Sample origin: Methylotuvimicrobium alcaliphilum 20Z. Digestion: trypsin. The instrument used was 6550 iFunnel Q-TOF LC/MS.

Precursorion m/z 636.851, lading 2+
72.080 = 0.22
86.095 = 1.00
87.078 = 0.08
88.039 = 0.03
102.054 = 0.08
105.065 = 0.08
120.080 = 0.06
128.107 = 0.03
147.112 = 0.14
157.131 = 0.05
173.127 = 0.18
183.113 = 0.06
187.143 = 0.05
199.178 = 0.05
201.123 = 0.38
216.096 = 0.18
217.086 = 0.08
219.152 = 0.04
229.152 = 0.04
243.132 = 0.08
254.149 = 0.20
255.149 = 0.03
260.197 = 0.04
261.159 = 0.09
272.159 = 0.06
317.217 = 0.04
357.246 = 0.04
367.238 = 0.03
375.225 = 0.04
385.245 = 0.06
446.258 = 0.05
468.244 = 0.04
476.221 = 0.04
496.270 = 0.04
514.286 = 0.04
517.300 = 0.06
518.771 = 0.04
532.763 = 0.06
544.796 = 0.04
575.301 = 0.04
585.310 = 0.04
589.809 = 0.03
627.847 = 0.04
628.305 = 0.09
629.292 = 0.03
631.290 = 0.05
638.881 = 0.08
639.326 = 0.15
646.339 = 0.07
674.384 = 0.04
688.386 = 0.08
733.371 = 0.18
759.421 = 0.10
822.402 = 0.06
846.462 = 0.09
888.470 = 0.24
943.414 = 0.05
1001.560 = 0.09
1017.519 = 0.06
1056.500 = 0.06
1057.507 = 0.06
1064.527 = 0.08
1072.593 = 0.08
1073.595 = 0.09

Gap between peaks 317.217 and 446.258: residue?
Measured gap 129.041 versus residue mass 129.043: a match to glutamate (E).

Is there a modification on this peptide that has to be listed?
No modification to report.

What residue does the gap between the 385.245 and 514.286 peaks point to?
The interval measures 129.041 and matches glutamate (E), residue mass 129.043.

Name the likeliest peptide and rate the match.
{"VTAIEALEEGLK": "99%"}

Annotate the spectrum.
147.112 [y1]; 260.197 [y2]; 317.217 [y3]; 446.258 [y4]; 575.301 [y5]; 688.386 [y6]; 759.421 [y7]; 888.470 [y8]; 1001.560 [y9]; 1072.593 [y10]; 201.123 [b2]; 272.159 [b3]; 385.245 [b4]; 514.286 [b5]; 183.113 [b2-H2O]; 254.149 [b3-H2O]; 367.238 [b4-H2O]; 496.270 [b5-H2O]; 173.127 [a2]; 357.246 [a4]; 627.847 [precursor-H2O(2+)]; 243.132 [int. IE]; 72.080 [immonium V]; 86.095 [immonium L/I]; 102.054 [immonium E]; 1073.595 [y10 iso1]

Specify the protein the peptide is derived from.
Dihydrolipoyl dehydrogenase (pdhD, G4SWZ1), residues 246 to 257.

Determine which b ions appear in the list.
b2, b3, b4 and b5.

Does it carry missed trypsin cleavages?
It has none.